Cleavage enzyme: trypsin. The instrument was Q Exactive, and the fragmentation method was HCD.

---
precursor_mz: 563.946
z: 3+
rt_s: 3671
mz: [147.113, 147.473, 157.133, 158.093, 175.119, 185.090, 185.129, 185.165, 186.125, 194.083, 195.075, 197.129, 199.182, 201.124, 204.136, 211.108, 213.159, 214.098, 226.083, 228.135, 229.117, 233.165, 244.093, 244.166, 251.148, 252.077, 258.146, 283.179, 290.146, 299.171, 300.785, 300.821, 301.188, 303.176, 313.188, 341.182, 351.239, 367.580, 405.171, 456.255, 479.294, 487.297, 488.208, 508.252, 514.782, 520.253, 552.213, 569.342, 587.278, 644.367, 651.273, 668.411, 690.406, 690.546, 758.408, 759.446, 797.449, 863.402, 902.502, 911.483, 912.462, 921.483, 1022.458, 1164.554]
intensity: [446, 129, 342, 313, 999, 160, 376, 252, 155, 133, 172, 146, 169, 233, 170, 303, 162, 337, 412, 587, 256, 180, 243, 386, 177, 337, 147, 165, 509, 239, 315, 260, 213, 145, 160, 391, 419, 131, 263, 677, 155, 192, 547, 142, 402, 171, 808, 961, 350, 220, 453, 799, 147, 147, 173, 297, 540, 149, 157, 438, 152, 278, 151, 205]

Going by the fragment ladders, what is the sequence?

With m/z 563.946 and charge 3+, the precursor has a neutral mass of 1688.816 Da.

y series, C-terminal residue first, counted from water plus a proton (19.018):
y1 175.119: +156.101 = R
y2 290.146: +115.027 = perhaps D
y3 405.171: +115.025 = D
y4 552.213: +147.042 = M(+15.99)
y5 651.273: +99.060 = V
Whole peptide (MH+) minus the last y ion: 1038.55 = a gap that this step does not resolve

b ions in order from the N-terminus, measured from a proton (1.007):
b? 456.255: +455.248 = a gap that this step does not resolve
b? 569.342: +113.087 = L/I
b? 668.411: +99.069 = V
b? 797.449: +129.038 = E
b? 911.483: +114.034 = N

Between the cleavages of b 911.483 and y 651.273, by the precursor mass: 128.07 = Q

That gives <455.248>LVENQVM[Oxidation]D<115.027>R; these steps do not settle the rest. L is written for L/I.

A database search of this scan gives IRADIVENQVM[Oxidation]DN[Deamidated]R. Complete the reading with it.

455.248: IRAD, 455.249 by calculation
115.027: N[Deamidated], 115.027 by calculation
Its calculated mass is 1688.815 Da, and the precursor gives 1688.816.

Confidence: very high, 99%
Annotated peaks: y1-NH3+ (158.093); y1+ (175.119); y3-H2O++ (194.083); y2+ (290.146); y3+ (405.171); b4+ (456.255); y4-CH4SO+ (488.208); y4+ (552.213); b5+ (569.342); y5-CH4SO+ (587.278); y5+ (651.273); b6+ (668.411); b7+ (797.449); b8+ (911.483)